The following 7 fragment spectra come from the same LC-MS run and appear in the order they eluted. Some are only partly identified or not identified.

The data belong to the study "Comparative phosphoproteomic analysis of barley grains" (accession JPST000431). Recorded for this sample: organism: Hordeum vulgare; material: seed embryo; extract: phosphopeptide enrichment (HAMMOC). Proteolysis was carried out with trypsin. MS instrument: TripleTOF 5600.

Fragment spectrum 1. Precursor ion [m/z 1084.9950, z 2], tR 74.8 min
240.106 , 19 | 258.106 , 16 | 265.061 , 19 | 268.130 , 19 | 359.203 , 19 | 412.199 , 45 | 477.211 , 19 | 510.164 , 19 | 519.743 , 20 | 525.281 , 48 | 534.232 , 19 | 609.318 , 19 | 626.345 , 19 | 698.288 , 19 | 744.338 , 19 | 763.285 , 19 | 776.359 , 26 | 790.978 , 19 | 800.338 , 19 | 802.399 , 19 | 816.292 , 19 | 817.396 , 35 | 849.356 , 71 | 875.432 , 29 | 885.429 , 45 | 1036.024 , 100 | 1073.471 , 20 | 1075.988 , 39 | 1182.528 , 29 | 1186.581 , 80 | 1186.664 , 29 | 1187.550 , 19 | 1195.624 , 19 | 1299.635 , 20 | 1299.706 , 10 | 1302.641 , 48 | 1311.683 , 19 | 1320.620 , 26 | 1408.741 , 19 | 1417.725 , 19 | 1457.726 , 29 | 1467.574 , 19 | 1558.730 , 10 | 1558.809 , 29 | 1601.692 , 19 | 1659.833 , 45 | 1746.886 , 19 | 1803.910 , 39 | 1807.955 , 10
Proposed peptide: S(+79.97)PTGSTTSALLQQYELHQQ
Conf.: secure, 99%
Modified residues: phosphorylation on S1
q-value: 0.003
Observed mass: 2167.975 Da
Interpreted peaks:
240.106 , 19 [unassigned] | 258.106 , 16 [y2-NH3] | 265.061 , 19 [b2] | 268.130 , 19 [b3-H3PO4] | 359.203 , 19 [unassigned] | 412.199 , 45 [y3] | 477.211 , 19 [unassigned] | 510.164 , 19 [b5] | 519.743 , 20 [unassigned] | 525.281 , 48 [y4] | 534.232 , 19 [unassigned] | 609.318 , 19 [unassigned] | 626.345 , 19 [unassigned] | 698.288 , 19 [unassigned] | 744.338 , 19 [unassigned] | 763.285 , 19 [unassigned] | 776.359 , 26 [unassigned] | 790.978 , 19 [unassigned] | 800.338 , 19 [unassigned] | 802.399 , 19 [unassigned] | 816.292 , 19 [unassigned] | 817.396 , 35 [y6] | 849.356 , 71 [unassigned] | 875.432 , 29 [unassigned] | 885.429 , 45 [b10-H3PO4] | 1036.024 , 100 [precursor-H3PO4²⁺] | 1073.471 , 20 [unassigned] | 1075.988 , 39 [precursor-H2O²⁺] | 1182.528 , 29 [unassigned] | 1186.581 , 80 [y9] | 1186.664 , 29 [unassigned] | 1187.550 , 19 [unassigned] | 1195.624 , 19 [unassigned] | 1299.635 , 20 [unassigned] | 1299.706 , 10 [y10] | 1302.641 , 48 [unassigned] | 1311.683 , 19 [unassigned] | 1320.620 , 26 [unassigned] | 1408.741 , 19 [unassigned] | 1417.725 , 19 [b14-H3PO4] | 1457.726 , 29 [y12] | 1467.574 , 19 [unassigned] | 1558.730 , 10 [unassigned] | 1558.809 , 29 [y13] | 1601.692 , 19 [unassigned] | 1659.833 , 45 [y14] | 1746.886 , 19 [y15] | 1803.910 , 39 [y16] | 1807.955 , 10 [unassigned]

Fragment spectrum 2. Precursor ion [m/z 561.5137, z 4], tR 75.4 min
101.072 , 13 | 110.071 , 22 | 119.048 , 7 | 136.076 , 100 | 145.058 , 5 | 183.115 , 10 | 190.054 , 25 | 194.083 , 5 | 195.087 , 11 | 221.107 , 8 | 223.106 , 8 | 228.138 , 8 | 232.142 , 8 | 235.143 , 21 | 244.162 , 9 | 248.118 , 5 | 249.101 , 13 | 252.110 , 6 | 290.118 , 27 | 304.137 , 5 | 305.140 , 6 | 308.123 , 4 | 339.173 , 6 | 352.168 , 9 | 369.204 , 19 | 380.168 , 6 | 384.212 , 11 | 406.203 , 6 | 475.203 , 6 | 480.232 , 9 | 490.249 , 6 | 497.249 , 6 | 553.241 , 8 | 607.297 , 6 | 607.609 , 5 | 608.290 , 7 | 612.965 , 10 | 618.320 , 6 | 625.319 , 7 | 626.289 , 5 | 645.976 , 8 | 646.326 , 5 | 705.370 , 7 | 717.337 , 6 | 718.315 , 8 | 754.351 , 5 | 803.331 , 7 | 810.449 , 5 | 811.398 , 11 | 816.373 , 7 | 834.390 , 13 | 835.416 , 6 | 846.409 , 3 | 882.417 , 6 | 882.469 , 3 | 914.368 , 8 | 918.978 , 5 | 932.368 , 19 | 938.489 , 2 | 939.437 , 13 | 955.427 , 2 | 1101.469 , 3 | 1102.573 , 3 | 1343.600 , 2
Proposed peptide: GSYVQVQHGGQYGAGQ(+0.98)QQHGR
Conf.: favoured, 80%
Not ruled out: GSYVQVQHGGQYGAGQQ(+0.98)QHGR - outside chance, 15%
Localization is not certain.
Observed mass: 2242.026 Da
Interpreted peaks (first sequence):
101.072 , 13 [immonium Q] | 110.071 , 22 [immonium H] | 119.048 , 7 [unassigned] | 136.076 , 100 [immonium Y] | 145.058 , 5 [b2] | 183.115 , 10 [unassigned] | 190.054 , 25 [unassigned] | 194.083 , 5 [unassigned] | 195.087 , 11 [internal HG] | 221.107 , 8 [unassigned] | 223.106 , 8 [unassigned] | 228.138 , 8 [unassigned] | 232.142 , 8 [y2] | 235.143 , 21 [unassigned] | 244.162 , 9 [unassigned] | 248.118 , 5 [unassigned] | 249.101 , 13 [unassigned] | 252.110 , 6 [internal HGG] | 290.118 , 27 [b3-H2O] | 304.137 , 5 [unassigned] | 305.140 , 6 [unassigned] | 308.123 , 4 [b3] | 339.173 , 6 [unassigned] | 352.168 , 9 [y3-NH3] | 369.204 , 19 [y3] | 380.168 , 6 [internal QHGG] | 384.212 , 11 [unassigned] | 406.203 , 6 [unassigned] | 475.203 , 6 [unassigned] | 480.232 , 9 [y4-NH3] | 490.249 , 6 [unassigned] | 497.249 , 6 [y4] | 553.241 , 8 [unassigned] | 607.297 , 6 [unassigned] | 607.609 , 5 [unassigned] | 608.290 , 7 [y5-NH3] | 612.965 , 10 [y17³⁺] | 618.320 , 6 [unassigned] | 625.319 , 7 [y5] | 626.289 , 5 [unassigned] | 645.976 , 8 [y18³⁺] | 646.326 , 5 [unassigned] | 705.370 , 7 [unassigned] | 717.337 , 6 [unassigned] | 718.315 , 8 [unassigned] | 754.351 , 5 [y6] | 803.331 , 7 [unassigned] | 810.449 , 5 [unassigned] | 811.398 , 11 [unassigned] | 816.373 , 7 [unassigned] | 834.390 , 13 [unassigned] | 835.416 , 6 [unassigned] | 846.409 , 3 [unassigned] | 882.417 , 6 [y8] | 882.469 , 3 [unassigned] | 914.368 , 8 [unassigned] | 918.978 , 5 [unassigned] | 932.368 , 19 [unassigned] | 938.489 , 2 [unassigned] | 939.437 , 13 [y9] | 955.427 , 2 [unassigned] | 1101.469 , 3 [unassigned] | 1102.573 , 3 [unassigned] | 1343.600 , 2 [b13-H2O]

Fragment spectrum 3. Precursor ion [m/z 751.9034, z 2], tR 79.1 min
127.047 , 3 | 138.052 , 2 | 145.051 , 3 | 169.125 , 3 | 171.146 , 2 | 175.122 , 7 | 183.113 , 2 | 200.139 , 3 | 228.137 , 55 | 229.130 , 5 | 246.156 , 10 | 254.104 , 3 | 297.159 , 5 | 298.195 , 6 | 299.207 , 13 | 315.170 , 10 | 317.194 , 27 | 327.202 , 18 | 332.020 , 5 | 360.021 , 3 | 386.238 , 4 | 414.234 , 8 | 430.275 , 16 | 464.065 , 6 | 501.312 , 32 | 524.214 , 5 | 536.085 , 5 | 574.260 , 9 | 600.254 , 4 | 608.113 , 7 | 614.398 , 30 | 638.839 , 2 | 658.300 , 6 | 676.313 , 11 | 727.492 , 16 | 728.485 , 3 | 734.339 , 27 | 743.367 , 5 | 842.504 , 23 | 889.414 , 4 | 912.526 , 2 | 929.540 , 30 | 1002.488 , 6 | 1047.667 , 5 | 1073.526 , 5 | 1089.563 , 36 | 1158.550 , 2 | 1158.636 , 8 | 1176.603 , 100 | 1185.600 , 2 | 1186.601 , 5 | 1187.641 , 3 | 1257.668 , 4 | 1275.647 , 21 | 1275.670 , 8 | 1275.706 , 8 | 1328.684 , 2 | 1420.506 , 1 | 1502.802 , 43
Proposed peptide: GAVVSC(+57.02)SDILALAAR
Conf.: secure, 98%
Modified residues: carbamidomethylation on C6
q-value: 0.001
Observed mass: 1501.792 Da
Interpreted peaks:
127.047 , 3 [unassigned] | 138.052 , 2 [unassigned] | 145.051 , 3 [unassigned] | 169.125 , 3 [unassigned] | 171.146 , 2 [unassigned] | 175.122 , 7 [y1] | 183.113 , 2 [unassigned] | 200.139 , 3 [a3] | 228.137 , 55 [b3] | 229.130 , 5 [y2-NH3] | 246.156 , 10 [y2] | 254.104 , 3 [unassigned] | 297.159 , 5 [unassigned] | 298.195 , 6 [unassigned] | 299.207 , 13 [a4] | 315.170 , 10 [unassigned] | 317.194 , 27 [y3] | 327.202 , 18 [b4] | 332.020 , 5 [unassigned] | 360.021 , 3 [unassigned] | 386.238 , 4 [a5] | 414.234 , 8 [b5] | 430.275 , 16 [y4] | 464.065 , 6 [unassigned] | 501.312 , 32 [y5] | 524.214 , 5 [unassigned] | 536.085 , 5 [unassigned] | 574.260 , 9 [b6] | 600.254 , 4 [unassigned] | 608.113 , 7 [unassigned] | 614.398 , 30 [y6] | 638.839 , 2 [unassigned] | 658.300 , 6 [unassigned] | 676.313 , 11 [unassigned] | 727.492 , 16 [y7] | 728.485 , 3 [unassigned] | 734.339 , 27 [unassigned] | 743.367 , 5 [unassigned] | 842.504 , 23 [y8] | 889.414 , 4 [b9] | 912.526 , 2 [y9-NH3] | 929.540 , 30 [y9] | 1002.488 , 6 [b10] | 1047.667 , 5 [unassigned] | 1073.526 , 5 [b11] | 1089.563 , 36 [y10] | 1158.550 , 2 [unassigned] | 1158.636 , 8 [unassigned] | 1176.603 , 100 [y11] | 1185.600 , 2 [unassigned] | 1186.601 , 5 [b12] | 1187.641 , 3 [unassigned] | 1257.668 , 4 [b13] | 1275.647 , 21 [unassigned] | 1275.670 , 8 [y12] | 1275.706 , 8 [unassigned] | 1328.684 , 2 [b14] | 1420.506 , 1 [unassigned] | 1502.802 , 43 [precursor]

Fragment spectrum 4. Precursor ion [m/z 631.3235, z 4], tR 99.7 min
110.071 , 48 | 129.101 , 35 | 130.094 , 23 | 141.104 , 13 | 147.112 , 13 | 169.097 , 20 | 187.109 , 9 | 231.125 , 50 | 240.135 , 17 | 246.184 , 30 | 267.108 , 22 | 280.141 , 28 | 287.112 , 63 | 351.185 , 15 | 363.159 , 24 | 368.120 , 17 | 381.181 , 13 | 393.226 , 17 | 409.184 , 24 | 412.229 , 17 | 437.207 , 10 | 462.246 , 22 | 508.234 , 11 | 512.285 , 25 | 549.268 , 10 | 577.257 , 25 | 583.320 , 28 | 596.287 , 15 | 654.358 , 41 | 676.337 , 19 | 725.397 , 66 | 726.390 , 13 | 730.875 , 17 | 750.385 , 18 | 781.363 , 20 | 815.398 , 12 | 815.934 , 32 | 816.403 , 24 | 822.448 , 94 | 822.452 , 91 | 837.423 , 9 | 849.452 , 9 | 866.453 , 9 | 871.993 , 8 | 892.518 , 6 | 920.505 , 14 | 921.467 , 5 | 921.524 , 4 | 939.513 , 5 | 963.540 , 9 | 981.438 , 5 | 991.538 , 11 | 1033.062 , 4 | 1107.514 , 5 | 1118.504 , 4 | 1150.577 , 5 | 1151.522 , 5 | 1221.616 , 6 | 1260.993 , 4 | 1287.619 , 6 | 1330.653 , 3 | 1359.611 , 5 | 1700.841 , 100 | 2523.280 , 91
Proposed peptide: DVKHN(+0.98)DAPGVRPGDLGAPAAAHEVK
Conf.: favoured, 75%
Observed mass: 2521.265 Da
Interpreted peaks:
110.071 , 48 [immonium H] | 129.101 , 35 [y1-H2O] | 130.094 , 23 [unassigned] | 141.104 , 13 [unassigned] | 147.112 , 13 [y1] | 169.097 , 20 [unassigned] | 187.109 , 9 [a2] | 231.125 , 50 [unassigned] | 240.135 , 17 [internal APA] | 246.184 , 30 [y2] | 267.108 , 22 [unassigned] | 280.141 , 28 [internal AAH] | 287.112 , 63 [unassigned] | 351.185 , 15 [unassigned] | 363.159 , 24 [unassigned] | 368.120 , 17 [internal HN(+0.98)D] | 381.181 , 13 [unassigned] | 393.226 , 17 [unassigned] | 409.184 , 24 [internal AAHE] | 412.229 , 17 [unassigned] | 437.207 , 10 [unassigned] | 462.246 , 22 [b4-H2O] | 508.234 , 11 [unassigned] | 512.285 , 25 [y4] | 549.268 , 10 [unassigned] | 577.257 , 25 [unassigned] | 583.320 , 28 [y5] | 596.287 , 15 [unassigned] | 654.358 , 41 [y6] | 676.337 , 19 [unassigned] | 725.397 , 66 [y7] | 726.390 , 13 [unassigned] | 730.875 , 17 [unassigned] | 750.385 , 18 [unassigned] | 781.363 , 20 [b7] | 815.398 , 12 [b16²⁺] | 815.934 , 32 [unassigned] | 816.403 , 24 [unassigned] | 822.448 , 94 [y8] | 822.452 , 91 [unassigned] | 837.423 , 9 [unassigned] | 849.452 , 9 [unassigned] | 866.453 , 9 [unassigned] | 871.993 , 8 [unassigned] | 892.518 , 6 [unassigned] | 920.505 , 14 [unassigned] | 921.467 , 5 [unassigned] | 921.524 , 4 [unassigned] | 939.513 , 5 [unassigned] | 963.540 , 9 [unassigned] | 981.438 , 5 [unassigned] | 991.538 , 11 [unassigned] | 1033.062 , 4 [unassigned] | 1107.514 , 5 [unassigned] | 1118.504 , 4 [unassigned] | 1150.577 , 5 [unassigned] | 1151.522 , 5 [unassigned] | 1221.616 , 6 [unassigned] | 1260.993 , 4 [unassigned] | 1287.619 , 6 [b12] | 1330.653 , 3 [unassigned] | 1359.611 , 5 [unassigned] | 1700.841 , 100 [b17] | 2523.280 , 91 [unassigned]

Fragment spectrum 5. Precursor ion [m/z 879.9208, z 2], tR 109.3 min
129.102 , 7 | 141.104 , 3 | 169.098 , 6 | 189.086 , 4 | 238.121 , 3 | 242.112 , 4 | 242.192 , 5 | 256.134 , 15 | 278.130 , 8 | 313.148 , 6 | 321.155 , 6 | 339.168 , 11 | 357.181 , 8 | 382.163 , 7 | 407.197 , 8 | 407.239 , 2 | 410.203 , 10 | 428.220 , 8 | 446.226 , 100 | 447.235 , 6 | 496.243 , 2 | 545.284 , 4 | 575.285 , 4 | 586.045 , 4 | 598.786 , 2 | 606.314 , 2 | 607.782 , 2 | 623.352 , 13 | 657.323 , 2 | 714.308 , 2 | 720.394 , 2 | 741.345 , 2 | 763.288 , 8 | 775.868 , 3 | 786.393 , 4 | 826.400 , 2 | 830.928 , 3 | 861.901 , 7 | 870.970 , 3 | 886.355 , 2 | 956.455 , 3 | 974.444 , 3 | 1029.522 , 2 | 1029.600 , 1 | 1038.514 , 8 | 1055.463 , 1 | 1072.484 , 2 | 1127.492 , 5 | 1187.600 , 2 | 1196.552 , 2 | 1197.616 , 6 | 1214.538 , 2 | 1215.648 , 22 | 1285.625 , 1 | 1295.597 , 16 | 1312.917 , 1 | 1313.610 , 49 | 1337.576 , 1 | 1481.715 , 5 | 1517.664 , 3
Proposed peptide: KLPSQS(+79.97)PPPDSVPASTA
Conf.: probable, 85%
Not ruled out: KLPS(+79.97)QSPPPDSVPASTA - outside chance, 10%
Localization is not certain.
Modified residues: phosphorylation on S6
Observed mass: 1757.827 Da
Interpreted peaks (first sequence):
129.102 , 7 [unassigned] | 141.104 , 3 [internal PA-CO] | 169.098 , 6 [internal PA] | 189.086 , 4 [internal ST] | 238.121 , 3 [unassigned] | 242.112 , 4 [unassigned] | 242.192 , 5 [unassigned] | 256.134 , 15 [unassigned] | 278.130 , 8 [y3] | 313.148 , 6 [internal PSQ] | 321.155 , 6 [unassigned] | 339.168 , 11 [unassigned] | 357.181 , 8 [unassigned] | 382.163 , 7 [unassigned] | 407.197 , 8 [unassigned] | 407.239 , 2 [unassigned] | 410.203 , 10 [unassigned] | 428.220 , 8 [y5-H2O] | 446.226 , 100 [y5] | 447.235 , 6 [unassigned] | 496.243 , 2 [internal PPDSV] | 545.284 , 4 [y6] | 575.285 , 4 [unassigned] | 586.045 , 4 [unassigned] | 598.786 , 2 [unassigned] | 606.314 , 2 [unassigned] | 607.782 , 2 [b11²⁺] | 623.352 , 13 [b6-H3PO4] | 657.323 , 2 [b12²⁺] | 714.308 , 2 [unassigned] | 720.394 , 2 [b7-H3PO4] | 741.345 , 2 [b14²⁺] | 763.288 , 8 [unassigned] | 775.868 , 3 [b15-H2O²⁺] | 786.393 , 4 [b16-H3PO4²⁺] | 826.400 , 2 [y9-H2O] | 830.928 , 3 [precursor-H3PO4²⁺] | 861.901 , 7 [unassigned] | 870.970 , 3 [unassigned] | 886.355 , 2 [unassigned] | 956.455 , 3 [unassigned] | 974.444 , 3 [unassigned] | 1029.522 , 2 [b10-H3PO4] | 1029.600 , 1 [unassigned] | 1038.514 , 8 [y11] | 1055.463 , 1 [unassigned] | 1072.484 , 2 [unassigned] | 1127.492 , 5 [b10] | 1187.600 , 2 [unassigned] | 1196.552 , 2 [b11-H2O] | 1197.616 , 6 [unassigned] | 1214.538 , 2 [b11] | 1215.648 , 22 [b12-H3PO4] | 1285.625 , 1 [a12] | 1295.597 , 16 [b12-H2O] | 1312.917 , 1 [unassigned] | 1313.610 , 49 [b12] | 1337.576 , 1 [unassigned] | 1481.715 , 5 [b14] | 1517.664 , 3 [y15]

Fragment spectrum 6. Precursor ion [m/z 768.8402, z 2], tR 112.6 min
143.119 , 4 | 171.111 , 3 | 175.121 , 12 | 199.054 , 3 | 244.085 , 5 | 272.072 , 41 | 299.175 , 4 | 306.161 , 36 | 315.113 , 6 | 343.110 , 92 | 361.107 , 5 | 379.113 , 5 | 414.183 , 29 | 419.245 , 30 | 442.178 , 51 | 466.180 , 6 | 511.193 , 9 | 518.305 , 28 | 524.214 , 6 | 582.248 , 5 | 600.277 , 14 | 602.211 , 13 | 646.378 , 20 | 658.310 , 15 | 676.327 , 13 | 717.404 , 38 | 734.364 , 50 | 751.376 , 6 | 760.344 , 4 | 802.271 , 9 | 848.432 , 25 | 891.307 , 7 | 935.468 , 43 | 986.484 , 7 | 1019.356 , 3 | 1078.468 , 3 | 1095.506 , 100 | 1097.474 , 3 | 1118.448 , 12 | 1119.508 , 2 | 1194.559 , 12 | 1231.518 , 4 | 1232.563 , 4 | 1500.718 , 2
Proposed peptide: C(+57.02)Q(-17.03)AVC(+57.02)SMAQVIMR
Conf.: favoured, 75%
Observed mass: 1535.666 Da
Interpreted peaks:
143.119 , 4 [internal AV-CO] | 171.111 , 3 [internal AV] | 175.121 , 12 [y1] | 199.054 , 3 [unassigned] | 244.085 , 5 [unassigned] | 272.072 , 41 [b2] | 299.175 , 4 [unassigned] | 306.161 , 36 [y2] | 315.113 , 6 [a3] | 343.110 , 92 [b3] | 361.107 , 5 [unassigned] | 379.113 , 5 [internal C(+57.02)SM] | 414.183 , 29 [a4] | 419.245 , 30 [y3] | 442.178 , 51 [b4] | 466.180 , 6 [unassigned] | 511.193 , 9 [unassigned] | 518.305 , 28 [y4] | 524.214 , 6 [unassigned] | 582.248 , 5 [unassigned] | 600.277 , 14 [unassigned] | 602.211 , 13 [b5] | 646.378 , 20 [y5] | 658.310 , 15 [unassigned] | 676.327 , 13 [unassigned] | 717.404 , 38 [y6] | 734.364 , 50 [unassigned] | 751.376 , 6 [unassigned] | 760.344 , 4 [precursor-NH3²⁺] | 802.271 , 9 [b7-H2O] | 848.432 , 25 [y7] | 891.307 , 7 [b8] | 935.468 , 43 [y8] | 986.484 , 7 [unassigned] | 1019.356 , 3 [b9] | 1078.468 , 3 [y9-NH3] | 1095.506 , 100 [y9] | 1097.474 , 3 [unassigned] | 1118.448 , 12 [b10] | 1119.508 , 2 [unassigned] | 1194.559 , 12 [y10] | 1231.518 , 4 [b11] | 1232.563 , 4 [unassigned] | 1500.718 , 2 [unassigned]

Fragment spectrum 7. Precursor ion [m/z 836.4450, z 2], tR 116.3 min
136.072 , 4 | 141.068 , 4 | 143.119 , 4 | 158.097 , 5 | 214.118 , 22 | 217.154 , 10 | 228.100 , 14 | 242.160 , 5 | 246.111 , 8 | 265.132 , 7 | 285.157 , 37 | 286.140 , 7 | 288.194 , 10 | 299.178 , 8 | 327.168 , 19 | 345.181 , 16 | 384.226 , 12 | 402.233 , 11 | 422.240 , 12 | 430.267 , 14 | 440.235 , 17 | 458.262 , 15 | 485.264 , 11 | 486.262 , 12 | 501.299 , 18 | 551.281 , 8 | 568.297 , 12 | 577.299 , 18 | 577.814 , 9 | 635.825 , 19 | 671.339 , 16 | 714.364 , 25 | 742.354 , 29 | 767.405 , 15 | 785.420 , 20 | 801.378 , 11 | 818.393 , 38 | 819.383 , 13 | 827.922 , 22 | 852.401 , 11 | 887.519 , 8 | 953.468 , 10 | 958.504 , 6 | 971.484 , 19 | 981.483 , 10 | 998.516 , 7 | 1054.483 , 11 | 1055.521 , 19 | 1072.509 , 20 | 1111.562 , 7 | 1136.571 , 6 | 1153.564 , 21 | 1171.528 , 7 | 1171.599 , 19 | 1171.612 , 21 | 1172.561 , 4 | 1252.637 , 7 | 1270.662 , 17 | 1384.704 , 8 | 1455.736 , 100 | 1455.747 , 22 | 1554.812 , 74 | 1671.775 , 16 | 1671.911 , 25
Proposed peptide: TGSVLQQAGETVVNAVV
Conf.: secure, 99%
Modified residues: none
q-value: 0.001
Observed mass: 1670.875 Da
Interpreted peaks:
136.072 , 4 [unassigned] | 141.068 , 4 [b2-H2O] | 143.119 , 4 [unassigned] | 158.097 , 5 [unassigned] | 214.118 , 22 [internal VN] | 217.154 , 10 [y2] | 228.100 , 14 [b3-H2O] | 242.160 , 5 [unassigned] | 246.111 , 8 [b3] | 265.132 , 7 [unassigned] | 285.157 , 37 [internal VNA] | 286.140 , 7 [unassigned] | 288.194 , 10 [y3] | 299.178 , 8 [unassigned] | 327.168 , 19 [b4-H2O] | 345.181 , 16 [b4] | 384.226 , 12 [y4-H2O] | 402.233 , 11 [y4] | 422.240 , 12 [unassigned] | 430.267 , 14 [a5] | 440.235 , 17 [unassigned] | 458.262 , 15 [b5] | 485.264 , 11 [unassigned] | 486.262 , 12 [unassigned] | 501.299 , 18 [y5] | 551.281 , 8 [unassigned] | 568.297 , 12 [unassigned] | 577.299 , 18 [unassigned] | 577.814 , 9 [unassigned] | 635.825 , 19 [unassigned] | 671.339 , 16 [unassigned] | 714.364 , 25 [b7] | 742.354 , 29 [unassigned] | 767.405 , 15 [b8-H2O] | 785.420 , 20 [b8] | 801.378 , 11 [unassigned] | 818.393 , 38 [unassigned] | 819.383 , 13 [unassigned] | 827.922 , 22 [precursor-NH3²⁺] | 852.401 , 11 [unassigned] | 887.519 , 8 [unassigned] | 953.468 , 10 [b10-H2O] | 958.504 , 6 [y10] | 971.484 , 19 [b10] | 981.483 , 10 [unassigned] | 998.516 , 7 [unassigned] | 1054.483 , 11 [unassigned] | 1055.521 , 19 [b11-NH3] | 1072.509 , 20 [b11] | 1111.562 , 7 [unassigned] | 1136.571 , 6 [unassigned] | 1153.564 , 21 [b12-H2O] | 1171.528 , 7 [unassigned] | 1171.599 , 19 [b12] | 1171.612 , 21 [unassigned] | 1172.561 , 4 [unassigned] | 1252.637 , 7 [b13-H2O] | 1270.662 , 17 [b13] | 1384.704 , 8 [b14] | 1455.736 , 100 [unassigned] | 1455.747 , 22 [b15] | 1554.812 , 74 [b16] | 1671.775 , 16 [unassigned] | 1671.911 , 25 [unassigned]